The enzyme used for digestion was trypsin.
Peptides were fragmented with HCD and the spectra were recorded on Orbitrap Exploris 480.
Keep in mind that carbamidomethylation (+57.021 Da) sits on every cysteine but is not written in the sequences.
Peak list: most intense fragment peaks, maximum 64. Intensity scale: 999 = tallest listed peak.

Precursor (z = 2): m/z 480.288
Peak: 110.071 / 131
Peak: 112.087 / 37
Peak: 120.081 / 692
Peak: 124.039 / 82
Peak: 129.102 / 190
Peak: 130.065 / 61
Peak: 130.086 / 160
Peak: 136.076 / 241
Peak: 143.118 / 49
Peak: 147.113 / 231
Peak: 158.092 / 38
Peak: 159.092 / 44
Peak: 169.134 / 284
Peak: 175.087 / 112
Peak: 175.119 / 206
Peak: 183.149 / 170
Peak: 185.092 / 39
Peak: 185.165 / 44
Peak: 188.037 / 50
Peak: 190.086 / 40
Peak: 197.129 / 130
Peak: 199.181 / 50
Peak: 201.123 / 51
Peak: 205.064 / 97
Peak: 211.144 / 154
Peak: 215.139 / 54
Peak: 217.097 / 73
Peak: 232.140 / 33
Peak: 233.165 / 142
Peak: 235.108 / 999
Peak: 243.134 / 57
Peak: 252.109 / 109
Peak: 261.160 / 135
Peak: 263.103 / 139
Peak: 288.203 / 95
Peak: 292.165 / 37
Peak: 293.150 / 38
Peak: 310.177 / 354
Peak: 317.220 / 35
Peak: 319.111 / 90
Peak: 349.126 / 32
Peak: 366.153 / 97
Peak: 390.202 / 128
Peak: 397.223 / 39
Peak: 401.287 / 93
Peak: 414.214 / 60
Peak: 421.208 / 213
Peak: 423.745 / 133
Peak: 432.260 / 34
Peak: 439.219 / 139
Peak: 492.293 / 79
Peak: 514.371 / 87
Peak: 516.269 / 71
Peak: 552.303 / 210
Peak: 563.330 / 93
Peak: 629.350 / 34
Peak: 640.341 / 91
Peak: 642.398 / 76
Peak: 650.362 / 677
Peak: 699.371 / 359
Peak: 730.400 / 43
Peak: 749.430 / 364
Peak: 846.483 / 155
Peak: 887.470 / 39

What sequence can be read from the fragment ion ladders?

For the precursor at m/z 480.288 in charge state 2+, the neutral mass is 958.561 Da.

Beginning at water plus a proton (19.018), read the y ions from the C-terminus:
y1 175.119: +156.101 = R
y2 232.140: +57.021 = G
y4 492.293: +260.153 = a gap (could be F + L/I, in either order)
y5 563.330: +71.037 = A
y6 650.362: +87.032 = S
y7 749.430: +99.068 = V
y8 846.483: +97.053 = P
MH+ exceeds the last y ion by 113.09, corresponding to L/I

Putting the steps together: LPVSA(260.153 Da)GR. This is not a full sequence. Leu and Ile weigh the same, so both are written L.

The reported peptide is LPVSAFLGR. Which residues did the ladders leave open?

Gap 260.153 -> FL (260.152)
Whole peptide: calculated 958.560 Da, measured 958.561.

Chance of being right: 0.99
Peak identities:
112.087,imm R-NH3
120.081,imm F
158.092,y1-NH3
175.119,y1
183.149,a2
211.144,b2
232.140,y2
423.745,y8++
492.293,y4
563.330,y5
650.362,y6
749.430,y7
846.483,y8